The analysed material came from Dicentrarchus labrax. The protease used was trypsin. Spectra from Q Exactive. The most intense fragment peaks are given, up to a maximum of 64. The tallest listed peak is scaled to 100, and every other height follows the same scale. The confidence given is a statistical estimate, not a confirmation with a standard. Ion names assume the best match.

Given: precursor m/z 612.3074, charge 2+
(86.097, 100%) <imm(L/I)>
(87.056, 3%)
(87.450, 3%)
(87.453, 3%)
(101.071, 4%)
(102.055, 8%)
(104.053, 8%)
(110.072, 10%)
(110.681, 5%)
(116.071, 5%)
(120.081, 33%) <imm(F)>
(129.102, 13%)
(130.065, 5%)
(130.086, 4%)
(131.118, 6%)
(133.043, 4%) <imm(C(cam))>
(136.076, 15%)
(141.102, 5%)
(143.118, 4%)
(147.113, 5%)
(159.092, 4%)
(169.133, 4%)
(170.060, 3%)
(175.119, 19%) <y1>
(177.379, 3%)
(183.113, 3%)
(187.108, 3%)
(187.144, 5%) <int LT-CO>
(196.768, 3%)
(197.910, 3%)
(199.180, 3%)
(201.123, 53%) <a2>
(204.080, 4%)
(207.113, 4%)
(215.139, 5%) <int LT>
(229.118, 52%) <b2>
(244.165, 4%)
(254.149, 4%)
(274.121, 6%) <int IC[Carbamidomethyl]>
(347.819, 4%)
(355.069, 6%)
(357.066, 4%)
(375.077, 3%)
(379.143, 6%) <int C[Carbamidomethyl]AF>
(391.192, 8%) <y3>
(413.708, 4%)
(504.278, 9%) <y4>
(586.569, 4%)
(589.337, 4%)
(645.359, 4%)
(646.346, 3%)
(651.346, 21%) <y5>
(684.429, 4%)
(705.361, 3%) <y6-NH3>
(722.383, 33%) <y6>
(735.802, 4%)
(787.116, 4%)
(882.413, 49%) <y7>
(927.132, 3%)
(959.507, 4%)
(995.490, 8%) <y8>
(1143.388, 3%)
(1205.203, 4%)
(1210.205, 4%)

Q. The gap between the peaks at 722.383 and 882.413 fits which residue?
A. The gap amounts to 160.030; the matching residue is cysteine (C) with carbamidomethylation at residue mass 160.031.

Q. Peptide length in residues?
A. The peptide is 10 residues long.

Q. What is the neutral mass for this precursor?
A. Take the m/z, subtract 1.00728, multiply what remains by 2, and you get 1222.600 Da.

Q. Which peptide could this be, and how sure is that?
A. DLIC[Carbamidomethyl]AFLTDR
Match probability: 99%

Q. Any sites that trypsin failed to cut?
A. No, none.

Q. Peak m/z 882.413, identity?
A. m/z 882.413, ion y7, the last 7 residues (CAFLTDR), charge 1+.

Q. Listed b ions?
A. b2.